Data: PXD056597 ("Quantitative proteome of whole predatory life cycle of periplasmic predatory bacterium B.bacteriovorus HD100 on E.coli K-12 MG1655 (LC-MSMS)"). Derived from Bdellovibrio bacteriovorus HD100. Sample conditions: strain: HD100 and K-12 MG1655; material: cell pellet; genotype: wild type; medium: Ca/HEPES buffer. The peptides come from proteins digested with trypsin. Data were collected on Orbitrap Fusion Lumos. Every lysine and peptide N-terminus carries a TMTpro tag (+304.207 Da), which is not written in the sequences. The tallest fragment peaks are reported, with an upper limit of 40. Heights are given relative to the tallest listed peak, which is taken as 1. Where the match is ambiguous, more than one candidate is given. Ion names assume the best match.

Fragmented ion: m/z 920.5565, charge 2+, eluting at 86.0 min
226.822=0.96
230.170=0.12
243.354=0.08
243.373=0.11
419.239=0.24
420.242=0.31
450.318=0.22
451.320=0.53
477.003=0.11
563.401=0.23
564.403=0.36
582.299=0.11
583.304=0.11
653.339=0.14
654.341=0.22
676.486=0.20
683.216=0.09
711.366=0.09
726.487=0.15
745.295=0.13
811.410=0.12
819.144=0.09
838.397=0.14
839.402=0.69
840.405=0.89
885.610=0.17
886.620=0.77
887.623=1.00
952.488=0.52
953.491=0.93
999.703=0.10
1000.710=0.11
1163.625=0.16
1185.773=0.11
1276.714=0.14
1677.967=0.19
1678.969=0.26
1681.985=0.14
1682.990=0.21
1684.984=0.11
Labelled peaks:
- y1 +K, 451.320
- y2 +L, 564.403
- y5 +PLI, 887.623
- y6 +I, 1000.710
- b1 +D, 420.242
- b2 +Y, 583.304
- b3 +A, 654.341
- b4 +G, 711.366
- b5 +E, 840.405
- b6 +I, 953.491
- b8 +PL, 1163.625
- b9 +I, 1276.714
ID: DYAGEIPLILK
How sure: 99%
Modified residues: only the fixed ones | Molecular formula: C74[13C]14H144N14[15N]4O23 | Monoisotopic mass: 1839.1003 Da | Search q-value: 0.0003 | Stretches of unproven order: P7-L8